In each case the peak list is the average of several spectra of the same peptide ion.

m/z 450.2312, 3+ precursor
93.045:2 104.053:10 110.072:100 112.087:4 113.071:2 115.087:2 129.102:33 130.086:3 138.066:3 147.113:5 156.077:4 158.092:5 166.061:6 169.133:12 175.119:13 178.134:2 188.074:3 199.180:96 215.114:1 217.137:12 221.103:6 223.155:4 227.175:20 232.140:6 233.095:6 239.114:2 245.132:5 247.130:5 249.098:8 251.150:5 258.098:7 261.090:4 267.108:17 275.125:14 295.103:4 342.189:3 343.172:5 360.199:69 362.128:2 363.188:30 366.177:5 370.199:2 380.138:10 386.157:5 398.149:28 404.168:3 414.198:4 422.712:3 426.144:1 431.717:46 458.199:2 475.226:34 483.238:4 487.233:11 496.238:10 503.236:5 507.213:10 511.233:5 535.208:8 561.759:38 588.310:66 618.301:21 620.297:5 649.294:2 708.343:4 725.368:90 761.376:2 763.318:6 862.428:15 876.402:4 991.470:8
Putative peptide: LLMEHHLDQGR (near certain, 99%)
Order taken from the database: none
Assigned peaks:
104.053: imm M
110.072: imm H
112.087: imm R-NH3
158.092: y1-NH3
175.119: y1
199.180: a2
215.114: y2-NH3
217.137: int. LM-CO
223.155: int. HL-CO
227.175: b2
232.140: y2
233.095: int. ME-CO
239.114: int. EH-CO
245.132: int. LM
247.130: int. HH-CO
249.098: int. EH-H2O
251.150: int. HL
261.090: int. ME
267.108: int. EH
275.125: int. HH
342.189: y3-H2O
343.172: y3-NH3
360.199: y3
363.188: y6++
366.177: int. HLD
380.138: int. MEH-H2O
386.157: int. EHH-H2O
398.149: int. MEH
404.168: int. EHH
414.198: int. LDQG
422.712: y7-H2O++
431.717: y7++
458.199: y4-NH3
475.226: y4
487.233: y8-H2O++
496.238: y8++
503.236: int. HHLD
511.233: int. LMEH
535.208: int. MEHH
561.759: y9++
588.310: y5
618.301: y10++
708.343: y6-NH3
725.368: y6
761.376: b6
862.428: y7
991.470: y8

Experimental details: Origin (species): Escherichia coli. Fragmentation by HCD.